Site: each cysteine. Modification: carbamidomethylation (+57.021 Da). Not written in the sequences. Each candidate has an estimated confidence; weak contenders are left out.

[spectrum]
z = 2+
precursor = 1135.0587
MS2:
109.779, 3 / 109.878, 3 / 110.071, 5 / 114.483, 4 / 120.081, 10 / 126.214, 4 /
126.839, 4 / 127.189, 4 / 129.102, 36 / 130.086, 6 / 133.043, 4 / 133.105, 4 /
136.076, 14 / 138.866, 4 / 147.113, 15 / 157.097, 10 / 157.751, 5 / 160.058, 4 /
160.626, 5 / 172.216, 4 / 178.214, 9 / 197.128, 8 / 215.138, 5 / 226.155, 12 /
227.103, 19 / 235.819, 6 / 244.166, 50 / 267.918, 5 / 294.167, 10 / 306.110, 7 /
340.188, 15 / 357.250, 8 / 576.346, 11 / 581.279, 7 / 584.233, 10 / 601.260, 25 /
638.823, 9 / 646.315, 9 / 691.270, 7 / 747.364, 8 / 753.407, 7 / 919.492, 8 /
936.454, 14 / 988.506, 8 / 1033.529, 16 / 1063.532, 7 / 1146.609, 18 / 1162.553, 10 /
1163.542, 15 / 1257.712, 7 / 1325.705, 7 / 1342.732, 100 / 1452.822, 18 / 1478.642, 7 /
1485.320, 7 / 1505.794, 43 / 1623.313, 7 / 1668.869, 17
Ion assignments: none made
Possible sequences: unidentified
Observed mass: 2268.103 Da

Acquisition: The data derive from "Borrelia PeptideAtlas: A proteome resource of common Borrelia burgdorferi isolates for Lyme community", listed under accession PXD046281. The biological material was derived from Borreliella burgdorferi. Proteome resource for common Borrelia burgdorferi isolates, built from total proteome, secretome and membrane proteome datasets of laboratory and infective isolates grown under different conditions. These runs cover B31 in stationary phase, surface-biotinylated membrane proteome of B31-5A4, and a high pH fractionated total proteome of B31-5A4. Sample details: run type: fraction series; strain: B31-5A4; extract: total proteome, high pH reversed-phase fractionation; fraction: fraction 1.